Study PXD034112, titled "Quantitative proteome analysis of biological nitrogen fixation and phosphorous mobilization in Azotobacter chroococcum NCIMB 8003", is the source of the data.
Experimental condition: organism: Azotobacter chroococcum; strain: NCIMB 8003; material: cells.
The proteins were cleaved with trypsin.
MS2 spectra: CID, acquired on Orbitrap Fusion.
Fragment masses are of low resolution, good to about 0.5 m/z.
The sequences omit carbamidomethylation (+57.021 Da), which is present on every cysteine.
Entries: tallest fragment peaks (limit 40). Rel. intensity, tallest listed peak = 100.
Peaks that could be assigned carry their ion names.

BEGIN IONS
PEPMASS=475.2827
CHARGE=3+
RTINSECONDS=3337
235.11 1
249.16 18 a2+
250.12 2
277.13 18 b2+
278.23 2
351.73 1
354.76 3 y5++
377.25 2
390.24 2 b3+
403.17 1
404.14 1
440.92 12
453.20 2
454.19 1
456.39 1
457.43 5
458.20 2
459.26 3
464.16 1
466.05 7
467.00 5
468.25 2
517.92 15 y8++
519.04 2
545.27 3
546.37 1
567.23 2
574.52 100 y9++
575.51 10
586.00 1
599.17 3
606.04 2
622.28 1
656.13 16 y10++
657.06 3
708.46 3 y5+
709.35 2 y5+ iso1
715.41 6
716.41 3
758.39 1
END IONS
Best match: IYIVKVPYCLR, confident, 99%
Chemical formula: C68H110N16O15S
Mass error: +14.4 ppm
Explained intensity: 67%
Bond coverage: 4 of 10
Residues whose order the peaks leave open: V4-V6, P7-R11